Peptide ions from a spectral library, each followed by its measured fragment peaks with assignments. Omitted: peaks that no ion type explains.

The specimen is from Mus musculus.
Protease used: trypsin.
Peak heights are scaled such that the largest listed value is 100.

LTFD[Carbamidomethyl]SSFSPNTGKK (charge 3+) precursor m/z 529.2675
120.081	100	imm F
129.102	46	y1-H2O
130.086	9	y1-NH3
147.113	16	y1
159.076	5	internal TG
186.122	5	internal GK
187.144	36	a2
197.128	9	b2-H2O
207.111	6	internal SF-CO
212.102	6	internal PN
215.139	18	b2
217.098	20	internal SF-H2O
221.128	25	internal TF-CO
232.092	6	internal D[Carbamidomethyl]S-CO
235.107	7	internal SF
249.122	7	internal TF
260.087	6	internal D[Carbamidomethyl]S
320.124	31	internal FD[Carbamidomethyl]
322.690	15	y6++
332.228	7	y3
366.204	6	y7++
433.276	10	y4
498.265	9	internal PNTGK
547.321	12	y5
612.794	8	y11++
644.373	52	y6
731.405	35	y7
878.472	16	y8
965.505	19	y9
1034.518	5	y10-H2O
1052.538	27	y10
1224.576	9	y11
Probability: 0.90